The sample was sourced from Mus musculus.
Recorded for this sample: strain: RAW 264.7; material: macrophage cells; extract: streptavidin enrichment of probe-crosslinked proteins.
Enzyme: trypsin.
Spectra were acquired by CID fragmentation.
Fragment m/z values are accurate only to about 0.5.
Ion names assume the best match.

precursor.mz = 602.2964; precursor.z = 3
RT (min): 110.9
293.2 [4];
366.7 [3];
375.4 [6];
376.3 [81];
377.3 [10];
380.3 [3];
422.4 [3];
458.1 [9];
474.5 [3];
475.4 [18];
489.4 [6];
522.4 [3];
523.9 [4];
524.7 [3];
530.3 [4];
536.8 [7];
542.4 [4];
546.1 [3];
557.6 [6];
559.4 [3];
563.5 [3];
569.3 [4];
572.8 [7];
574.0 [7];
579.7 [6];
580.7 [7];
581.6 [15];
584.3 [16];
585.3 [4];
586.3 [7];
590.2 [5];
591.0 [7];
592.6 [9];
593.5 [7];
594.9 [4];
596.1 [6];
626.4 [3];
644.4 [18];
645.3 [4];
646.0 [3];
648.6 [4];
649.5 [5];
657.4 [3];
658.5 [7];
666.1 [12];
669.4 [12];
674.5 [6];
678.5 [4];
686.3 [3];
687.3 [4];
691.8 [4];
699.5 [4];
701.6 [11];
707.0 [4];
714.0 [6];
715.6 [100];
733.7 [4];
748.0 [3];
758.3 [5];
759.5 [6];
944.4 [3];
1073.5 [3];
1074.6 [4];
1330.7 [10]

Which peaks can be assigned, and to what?
376.3	y1 +K[TMT6plex]
475.4	y2 +V
581.6	y7++
646.0	y8++ +E
674.5	y9++ +G
748.0	y10++ +F
458.1	b3 +YFF
644.4	b5 +GE
758.3	b6 +N
944.4	b7 +W
1073.5	b8 +E
715.6	b11++ +EQV
293.2	b2-H2O
666.1	b10++ or y9-NH3++
1330.7	b10 or y9-NH3
377.3	y1 iso1
645.3	b5 iso1

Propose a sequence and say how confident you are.
* YFFGENWEEQVK[TMT6plex]	99%

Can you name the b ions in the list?
b3, b5, b6, b7, b8 and b11.

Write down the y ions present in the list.
y1, y2, y7, y8, y9 and y10.